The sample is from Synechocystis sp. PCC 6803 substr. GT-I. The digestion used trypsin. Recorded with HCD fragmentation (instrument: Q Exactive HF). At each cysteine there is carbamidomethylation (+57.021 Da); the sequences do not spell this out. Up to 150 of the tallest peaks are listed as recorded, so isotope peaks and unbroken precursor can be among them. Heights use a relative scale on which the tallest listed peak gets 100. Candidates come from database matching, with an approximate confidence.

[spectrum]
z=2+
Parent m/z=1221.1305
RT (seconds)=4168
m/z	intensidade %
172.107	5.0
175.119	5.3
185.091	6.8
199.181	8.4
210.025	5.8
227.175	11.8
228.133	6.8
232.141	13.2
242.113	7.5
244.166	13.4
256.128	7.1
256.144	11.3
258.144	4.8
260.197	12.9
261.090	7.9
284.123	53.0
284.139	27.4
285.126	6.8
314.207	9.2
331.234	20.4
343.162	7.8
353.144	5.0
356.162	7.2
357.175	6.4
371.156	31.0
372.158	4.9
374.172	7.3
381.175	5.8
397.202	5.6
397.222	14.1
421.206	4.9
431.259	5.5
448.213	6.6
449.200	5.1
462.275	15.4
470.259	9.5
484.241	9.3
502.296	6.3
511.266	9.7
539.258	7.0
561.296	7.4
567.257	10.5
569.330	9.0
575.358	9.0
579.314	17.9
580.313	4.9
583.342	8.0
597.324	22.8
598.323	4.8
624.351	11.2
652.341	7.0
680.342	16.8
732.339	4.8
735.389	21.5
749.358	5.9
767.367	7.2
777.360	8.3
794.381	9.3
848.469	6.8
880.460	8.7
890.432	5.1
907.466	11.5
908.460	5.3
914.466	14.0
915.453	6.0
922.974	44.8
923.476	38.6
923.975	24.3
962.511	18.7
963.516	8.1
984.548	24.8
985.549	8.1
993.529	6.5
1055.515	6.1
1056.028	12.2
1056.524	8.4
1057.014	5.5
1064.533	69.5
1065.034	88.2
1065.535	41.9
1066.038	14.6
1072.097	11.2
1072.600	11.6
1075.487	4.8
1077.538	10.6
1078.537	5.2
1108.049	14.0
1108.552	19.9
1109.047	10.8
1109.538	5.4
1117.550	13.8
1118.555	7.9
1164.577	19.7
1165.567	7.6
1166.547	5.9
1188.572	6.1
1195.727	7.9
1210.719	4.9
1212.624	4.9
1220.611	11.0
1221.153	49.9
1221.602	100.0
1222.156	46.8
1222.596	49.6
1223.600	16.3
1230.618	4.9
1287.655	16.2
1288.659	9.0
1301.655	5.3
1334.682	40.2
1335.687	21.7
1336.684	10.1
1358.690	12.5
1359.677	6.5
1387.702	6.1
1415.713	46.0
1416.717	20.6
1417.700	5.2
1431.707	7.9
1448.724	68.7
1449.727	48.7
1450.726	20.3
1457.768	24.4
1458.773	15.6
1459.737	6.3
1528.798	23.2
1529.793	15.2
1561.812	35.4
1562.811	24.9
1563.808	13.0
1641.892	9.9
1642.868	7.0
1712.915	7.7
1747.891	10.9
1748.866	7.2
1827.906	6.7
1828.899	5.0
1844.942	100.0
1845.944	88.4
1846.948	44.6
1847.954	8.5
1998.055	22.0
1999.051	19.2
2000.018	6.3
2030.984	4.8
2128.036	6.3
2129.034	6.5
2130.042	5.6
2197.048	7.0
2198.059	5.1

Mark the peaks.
[(185.09, "SP internal"), (199.18, "a2"), (227.18, "b2"), (228.13, "LN internal"), (242.11, "SPG internal"), (256.14, "PW-CO internal"), (258.14, "LGS internal"), (260.20, "y2"), (284.12, "PGE internal"), (284.14, "PW internal"), (285.13, "PGE internal 13C"), (314.21, "b3"), (331.23, "y3"), (343.16, "DNL internal"), (371.16, "SPGE internal"), (372.16, "SPGE internal 13C"), (381.18, "PGEP internal"), (397.22, "PWL internal"), (462.28, "y4"), (511.27, "PWLN internal"), (567.26, "PGEPW internal"), (569.33, "a6"), (575.36, "y5"), (579.31, "b6-H2O"), (580.31, "b6-H2O 13C"), (597.32, "b6"), (598.32, "b6 13C"), (624.35, "PWLNL internal"), (680.34, "PGEPWL internal"), (735.39, "y6"), (848.47, "y7"), (880.46, "b8"), (914.47, "y16-NH3++"), (922.97, "y16++"), (923.48, "y16++ 13C"), (923.98, "y16++ 13C2"), (962.51, "y8"), (963.52, "y8 13C"), (1056.03, "y19-NH3++"), (1056.52, "y19-NH3++ 13C"), (1064.53, "y19++"), (1065.03, "y19++ 13C"), (1065.54, "y19++ 13C2"), (1066.04, "y19++ 13C3"), (1077.54, "y9"), (1078.54, "y9 13C"), (1108.05, "y20++"), (1108.55, "y20++ 13C"), (1109.05, "y20++ 13C2"), (1164.58, "y10"), (1212.62, "precursor-NH3++"), (1334.68, "y12"), (1335.69, "y12 13C"), (1336.68, "y12 13C2"), (1431.71, "y13-NH3"), (1448.72, "y13"), (1449.73, "y13 13C"), (1450.73, "y13 13C2"), (1561.81, "y14"), (1562.81, "y14 13C"), (1563.81, "y14 13C2"), (1747.89, "y15"), (1827.91, "y16-NH3"), (1828.90, "y16-NH3 13C"), (1844.94, "y16"), (1845.94, "y16 13C"), (1846.95, "y16 13C2"), (1847.95, "y16 13C3")]

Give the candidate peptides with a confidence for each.
1) LLSPGEPWLNLGSDNLCLMALK (very strong)

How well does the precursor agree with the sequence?
The error is -1.2 ppm, given a calculated m/z of 1221.1320.

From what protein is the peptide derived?
Alpha-mannosidase (ams1, Q55528), residues 956 to 977.